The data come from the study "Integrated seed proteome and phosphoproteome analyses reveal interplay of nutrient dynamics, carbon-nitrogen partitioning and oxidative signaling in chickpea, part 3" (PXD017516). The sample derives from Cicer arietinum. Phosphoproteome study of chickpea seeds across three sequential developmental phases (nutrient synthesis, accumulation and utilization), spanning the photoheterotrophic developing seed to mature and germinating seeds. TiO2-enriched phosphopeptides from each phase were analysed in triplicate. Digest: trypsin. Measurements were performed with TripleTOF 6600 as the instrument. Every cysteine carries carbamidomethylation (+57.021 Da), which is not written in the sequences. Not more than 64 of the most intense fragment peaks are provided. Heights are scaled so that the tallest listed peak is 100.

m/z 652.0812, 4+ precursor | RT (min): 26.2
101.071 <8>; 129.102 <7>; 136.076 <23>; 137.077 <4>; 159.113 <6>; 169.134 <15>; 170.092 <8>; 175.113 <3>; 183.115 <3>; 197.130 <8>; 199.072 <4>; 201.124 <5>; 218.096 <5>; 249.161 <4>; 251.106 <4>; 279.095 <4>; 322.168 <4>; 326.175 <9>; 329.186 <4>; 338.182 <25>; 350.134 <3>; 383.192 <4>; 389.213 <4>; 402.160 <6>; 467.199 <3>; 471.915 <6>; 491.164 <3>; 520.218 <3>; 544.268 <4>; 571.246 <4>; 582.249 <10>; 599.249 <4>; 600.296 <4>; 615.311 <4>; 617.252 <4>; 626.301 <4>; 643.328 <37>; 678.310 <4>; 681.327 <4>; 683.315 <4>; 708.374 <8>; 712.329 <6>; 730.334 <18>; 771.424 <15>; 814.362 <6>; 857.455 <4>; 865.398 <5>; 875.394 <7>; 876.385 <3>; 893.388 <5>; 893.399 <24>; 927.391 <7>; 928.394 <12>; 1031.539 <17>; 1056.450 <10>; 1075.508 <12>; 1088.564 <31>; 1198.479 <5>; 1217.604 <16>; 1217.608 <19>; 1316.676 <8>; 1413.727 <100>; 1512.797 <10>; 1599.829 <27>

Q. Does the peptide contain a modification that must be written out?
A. Modifications to report: none.

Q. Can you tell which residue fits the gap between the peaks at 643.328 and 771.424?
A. Delta = 128.096; match: lysine (K) (residue mass 128.095).

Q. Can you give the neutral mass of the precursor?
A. 2604.296 Da. Working: subtract the proton mass 1.00728 from the m/z, then multiply by 4.

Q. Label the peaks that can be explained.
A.
y2 +YR	338.182
y5 +PAH	643.328
y5++	322.168
y6 +K	771.424
y8 +PY	1031.539
y9 +G	1088.564
y10 +E	1217.608
y11 +V	1316.676
y12 +P	1413.727
y12+++	471.915
y13 +V	1512.797
y14 +S	1599.829
b2 +LS	201.124
b3 +Q	329.186
b5 +SQ	544.268
b6 +A	615.311
b7 +D	730.334
b8 +Y	893.399
y5-NH3	626.301
y10-H2O++	600.296
b2-H2O	183.115
b7-H2O	712.329
b8-H2O	875.394
b10-H2O	1075.508
internal-VP-CO	169.134
internal-VP	197.130
internal-ADY	350.134
internal-PVEG	383.192
internal-SQAD	402.160
imm. Q	101.071
imm. Y	136.076

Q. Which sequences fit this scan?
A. LSQSQADYISVPVEGPYKPAHYR 0.99

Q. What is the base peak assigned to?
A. mz=1413.727; ion=y12; description=the last 12 residues (PVEGPYKPAHYR), charge 1+

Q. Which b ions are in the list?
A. b2, b3, b5, b6, b7 and b8.

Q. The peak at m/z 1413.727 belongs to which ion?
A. Assignment for m/z 1413.727: y12, i.e. the last 12 residues (PVEGPYKPAHYR), charge 1+.